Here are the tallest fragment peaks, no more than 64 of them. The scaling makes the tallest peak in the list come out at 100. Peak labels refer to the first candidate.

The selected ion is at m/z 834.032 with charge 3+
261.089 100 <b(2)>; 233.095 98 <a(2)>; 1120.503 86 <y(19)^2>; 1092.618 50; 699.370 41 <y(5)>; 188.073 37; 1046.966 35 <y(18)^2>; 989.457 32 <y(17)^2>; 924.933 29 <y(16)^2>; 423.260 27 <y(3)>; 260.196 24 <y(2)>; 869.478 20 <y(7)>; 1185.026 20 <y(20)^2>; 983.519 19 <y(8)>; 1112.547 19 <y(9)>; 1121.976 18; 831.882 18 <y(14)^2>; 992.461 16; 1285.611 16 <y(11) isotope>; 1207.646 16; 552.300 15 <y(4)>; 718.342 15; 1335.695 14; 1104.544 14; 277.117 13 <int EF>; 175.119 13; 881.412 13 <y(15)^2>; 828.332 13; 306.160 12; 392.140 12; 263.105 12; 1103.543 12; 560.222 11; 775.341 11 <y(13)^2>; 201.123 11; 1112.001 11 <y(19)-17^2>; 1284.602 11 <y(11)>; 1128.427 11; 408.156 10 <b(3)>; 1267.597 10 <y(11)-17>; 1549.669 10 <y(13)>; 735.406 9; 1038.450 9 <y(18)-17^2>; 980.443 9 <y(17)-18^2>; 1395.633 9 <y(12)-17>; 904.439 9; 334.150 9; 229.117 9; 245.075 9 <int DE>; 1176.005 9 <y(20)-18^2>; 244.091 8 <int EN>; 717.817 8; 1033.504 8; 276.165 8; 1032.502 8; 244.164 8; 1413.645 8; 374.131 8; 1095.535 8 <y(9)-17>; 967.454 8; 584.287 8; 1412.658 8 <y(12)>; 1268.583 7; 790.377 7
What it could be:
  MEFDESVLDQGDENGIFEYIK plus a sodium ion in place of a proton (+21.982 Da), site not determined	0.90
Protein match: Apolipophorins (100120378, A0A7M7G5E8) | Protein's organism: Nasonia vitripennis | Neutral mass: 2499.074 Da

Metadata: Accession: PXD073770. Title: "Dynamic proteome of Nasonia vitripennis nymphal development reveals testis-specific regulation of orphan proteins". The origin of the sample is Nasonia vitripennis. Protein cleavage by trypsin. Tandem mass spectra were obtained on Q Exactive HF.